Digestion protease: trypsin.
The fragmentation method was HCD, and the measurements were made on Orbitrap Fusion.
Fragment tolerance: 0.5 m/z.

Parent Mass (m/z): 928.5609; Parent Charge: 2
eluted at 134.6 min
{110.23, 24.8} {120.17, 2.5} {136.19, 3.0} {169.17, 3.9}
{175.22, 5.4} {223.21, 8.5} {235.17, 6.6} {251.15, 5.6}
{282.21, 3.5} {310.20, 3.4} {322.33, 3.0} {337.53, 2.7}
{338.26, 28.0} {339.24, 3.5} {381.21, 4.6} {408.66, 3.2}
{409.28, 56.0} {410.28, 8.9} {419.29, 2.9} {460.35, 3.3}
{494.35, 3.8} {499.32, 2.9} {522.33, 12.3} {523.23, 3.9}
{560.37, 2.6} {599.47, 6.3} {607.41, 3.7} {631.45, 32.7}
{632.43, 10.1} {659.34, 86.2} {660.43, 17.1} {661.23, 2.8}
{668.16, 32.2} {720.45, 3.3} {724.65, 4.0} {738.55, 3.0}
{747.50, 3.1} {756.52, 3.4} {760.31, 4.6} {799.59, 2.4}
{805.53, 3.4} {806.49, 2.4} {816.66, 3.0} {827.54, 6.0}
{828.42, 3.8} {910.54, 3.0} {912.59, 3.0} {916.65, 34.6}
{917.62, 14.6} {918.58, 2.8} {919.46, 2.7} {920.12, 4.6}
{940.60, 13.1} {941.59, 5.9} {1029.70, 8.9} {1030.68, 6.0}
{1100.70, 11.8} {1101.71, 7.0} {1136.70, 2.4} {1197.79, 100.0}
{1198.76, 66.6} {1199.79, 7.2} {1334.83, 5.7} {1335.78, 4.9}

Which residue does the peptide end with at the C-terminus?
Arginine, i.e. R.

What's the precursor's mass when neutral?
In daltons, 1855.107, from (m/z − 1.00728) × 2.

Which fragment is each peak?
{"y1": 175.22, "y4": 460.35, "y5": 607.41, "y6": 720.45, "y8": 916.65, "y9": 1029.70, "y10": 1100.70, "y11": 1197.79, "y11++": 599.47, "y12": 1334.83, "y12++": 668.16, "y13++": 724.65, "y15++": 816.66, "b3": 338.26, "b4": 409.28, "b5": 522.33, "b6": 659.34, "b7": 756.52, "b8": 827.54, "b9": 940.60, "b11": 1136.70, "b7-H2O": 738.55, "a3": 310.20, "a4": 381.21, "a5": 494.35, "a6": 631.45, "a8": 799.59, "a9": 912.59, "imm H": 110.23, "imm F": 120.17, "b4 M+1": 410.28, "b5 M+1": 523.23, "b6 M+1": 660.43, "b8 M+1": 828.42, "y8 M+1": 917.62, "b9 M+1": 941.59, "y9 M+1": 1030.68, "y10 M+1": 1101.71, "y11 M+1": 1198.76, "y12 M+1": 1335.78}

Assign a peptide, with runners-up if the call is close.
1) [Gln->pyro-Glu]-QLLALHPALPVLFLTAR (prob. 99%)